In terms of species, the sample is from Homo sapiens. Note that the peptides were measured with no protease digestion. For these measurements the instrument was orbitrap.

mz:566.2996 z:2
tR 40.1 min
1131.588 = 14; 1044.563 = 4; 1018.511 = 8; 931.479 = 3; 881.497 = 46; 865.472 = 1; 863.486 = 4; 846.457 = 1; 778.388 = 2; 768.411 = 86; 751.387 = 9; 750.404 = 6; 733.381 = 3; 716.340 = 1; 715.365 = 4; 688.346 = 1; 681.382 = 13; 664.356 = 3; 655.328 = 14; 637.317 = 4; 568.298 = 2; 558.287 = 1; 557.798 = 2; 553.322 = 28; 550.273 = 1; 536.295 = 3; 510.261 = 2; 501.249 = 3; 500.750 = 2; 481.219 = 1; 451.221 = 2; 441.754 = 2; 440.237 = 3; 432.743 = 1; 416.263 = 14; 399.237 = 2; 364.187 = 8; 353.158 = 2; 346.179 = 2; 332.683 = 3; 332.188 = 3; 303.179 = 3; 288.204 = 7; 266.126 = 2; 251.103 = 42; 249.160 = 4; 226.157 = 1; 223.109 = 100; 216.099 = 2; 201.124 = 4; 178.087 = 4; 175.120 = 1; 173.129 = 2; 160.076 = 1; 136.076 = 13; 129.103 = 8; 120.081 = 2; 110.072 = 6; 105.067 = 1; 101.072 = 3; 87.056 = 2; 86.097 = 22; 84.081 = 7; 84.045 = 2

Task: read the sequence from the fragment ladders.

The precursor's neutral mass is 1130.585 Da, given m/z 566.2996 and charge 2+.

y ladder from the C-terminus, baseline water + proton = 19.018:
y2 288.204: +269.186 = maybe L/I + R; order not shown
y3 416.263: +128.059 = Q
y4 553.322: +137.059 = H
y5 681.382: +128.060 = Q
y6 768.411: +87.029 = S
y7 881.497: +113.086 = L/I
y8 1044.563: +163.066 = Y
Remainder from the last y ion to MH+: 87.03 = S

b series, read from the N-terminus, beginning at a proton (1.007):
b2 251.103: +250.096 = maybe C + F, or S + Y; order not shown
b3 364.187: +113.084 = L/I
b4 451.221: +87.034 = S
b6 716.340: +265.119 = maybe H + Q; order not shown
End of the b ladder to MH+ - H2O: 397.24 = a stretch that the mass alone does not identify

These steps get as far as SYLSQHQ<269.186>, leaving the gaps open. L stands for leucine or isoleucine, which have the same mass.

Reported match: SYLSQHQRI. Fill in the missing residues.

- RI: calculated 269.185, observed 269.186
The whole peptide comes to 1130.583 Da, against 1130.585 measured.

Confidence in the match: 99%
Peak identities: 223.109 = a2+, 768.411 = y6+, 881.497 = y7+, 251.103 = b2+, 553.322 = y4+, 86.097 = immonium L/I, 1131.588 = p+, 416.263 = y3+, 136.076 = immonium Y, 681.382 = y5+, 751.387 = y6-NH3+, 364.187 = b3+, 288.204 = y2+, 750.404 = y6-H2O+, 110.072 = immonium H, 1044.563 = y8+, 863.486 = y7-H2O+, 201.124 = LS internal, 332.683 = y5-NH3++, 664.356 = y5-NH3+, 536.295 = y4-NH3+, 101.072 = immonium Q, 173.129 = LS-CO internal, 451.221 = b4+, 216.099 = SQ internal, 266.126 = QH internal, 500.750 = b8++, 399.237 = y3-NH3+, 353.158 = SQH internal, 84.045 = immonium Q-NH3, 346.179 = b3-H2O+, 688.346 = a6+, 716.340 = b6+, 481.219 = SQHQ internal, 432.743 = y7-NH3++